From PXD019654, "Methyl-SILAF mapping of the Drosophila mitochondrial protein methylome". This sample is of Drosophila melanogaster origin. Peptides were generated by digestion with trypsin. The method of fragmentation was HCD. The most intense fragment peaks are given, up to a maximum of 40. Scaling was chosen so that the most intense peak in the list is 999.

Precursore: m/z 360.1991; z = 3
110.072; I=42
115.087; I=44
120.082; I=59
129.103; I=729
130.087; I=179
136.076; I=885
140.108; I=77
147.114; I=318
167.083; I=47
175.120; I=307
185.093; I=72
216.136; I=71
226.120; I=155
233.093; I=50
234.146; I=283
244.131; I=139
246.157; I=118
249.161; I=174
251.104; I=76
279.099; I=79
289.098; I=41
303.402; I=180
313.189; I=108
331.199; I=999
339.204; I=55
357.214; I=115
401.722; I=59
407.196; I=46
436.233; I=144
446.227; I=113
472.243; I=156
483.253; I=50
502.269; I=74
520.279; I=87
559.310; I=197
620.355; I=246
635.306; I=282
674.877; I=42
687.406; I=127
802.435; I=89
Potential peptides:
#1 LYDKIDPSK (confidence 0.99)
Formula: C49H79N11O16
Precursor error: +4.5 ppm
Cleavages seen: 8 of 8
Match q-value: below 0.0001
Measured neutral mass: 1077.575 Da
Order taken from the database: none
Peak identities:
- 147.11: y1 +K
- 234.15: y2 +S
- 331.20: y3 +P
- 446.23: y4 +D
- 559.31: y5 +I
- 687.41: y6 +K
- 802.44: y7 +D
- 401.72: y7++
- 483.25: y8++ +Y
- 520.28: b4
- 129.10: y1-H2O
- 130.09: y1-NH3
- 216.14: y2-H2O
- 313.19: y3-H2O
- 502.27: b4-H2O
- 249.16: a2
- 167.08: internal-PS-H2O
- 185.09: internal-PS
- 244.13: internal-DK
- 251.10: internal-YD-CO
- 279.10: internal-YD
- 357.21: internal-DKI
- 407.20: internal-YDK
- 472.24: internal-DKID
- 136.08: imm(Y)